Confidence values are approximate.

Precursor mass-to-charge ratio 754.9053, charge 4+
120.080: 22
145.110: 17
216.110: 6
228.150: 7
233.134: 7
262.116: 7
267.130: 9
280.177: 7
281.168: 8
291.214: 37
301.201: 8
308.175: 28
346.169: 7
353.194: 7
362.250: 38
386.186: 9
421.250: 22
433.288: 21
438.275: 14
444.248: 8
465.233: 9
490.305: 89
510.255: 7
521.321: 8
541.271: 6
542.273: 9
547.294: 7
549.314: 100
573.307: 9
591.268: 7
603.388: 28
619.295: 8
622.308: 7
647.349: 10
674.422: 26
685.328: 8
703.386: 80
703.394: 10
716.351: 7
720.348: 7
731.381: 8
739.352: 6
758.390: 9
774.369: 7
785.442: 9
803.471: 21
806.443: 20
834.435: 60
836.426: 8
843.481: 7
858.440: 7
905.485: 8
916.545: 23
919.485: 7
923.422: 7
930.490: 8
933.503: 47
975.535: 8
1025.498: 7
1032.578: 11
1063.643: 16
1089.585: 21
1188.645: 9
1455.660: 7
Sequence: [+144.1021]-YIQPGMVVGVGTGSTTNFFIEALGAAK[+144.1021]
P(correct): 99%
Chemical formula: C132[13C]6H218N32[15N]2O39S | Calculated monoisotopic mass: 3015.5983 Da | Precursor error: -2.1 ppm | Intensity explained: 69% | Organism: Acidithiobacillus ferrooxidans | Measured neutral mass: 3015.592 Da
Peak labels: immonium F (120.080), intact tag (145.110), NF internal (262.116), a1 (280.177), y1 (291.214), b1 (308.175), y2 (362.250), b2 (421.250), y3 (433.288), y4 (490.305), a3 (521.321), b3 (549.314), y5 (603.388), y6 (674.422), b5 (703.386), y7 (803.471), b6 (834.435), y8 (916.545), b7 (933.503), b8 (1032.578), y9 (1063.643), b9 (1089.585), b10 (1188.645)

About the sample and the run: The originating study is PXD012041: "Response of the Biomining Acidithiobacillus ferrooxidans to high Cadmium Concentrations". Origin (species): Acidithiobacillus ferrooxidans ATCC 53993. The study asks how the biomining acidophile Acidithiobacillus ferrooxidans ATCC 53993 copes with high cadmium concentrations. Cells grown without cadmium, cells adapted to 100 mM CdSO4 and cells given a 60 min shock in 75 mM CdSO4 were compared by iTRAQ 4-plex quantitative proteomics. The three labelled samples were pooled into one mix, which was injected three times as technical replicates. The sample: strain: ATCC 53993; material: cells; itraq mix: control (114), adapted to 100 mM CdSO4 (115), 60 min shock in 75 mM CdSO4 (116). Enzyme used for proteolysis: trypsin. MS/MS acquired on TripleTOF 5600.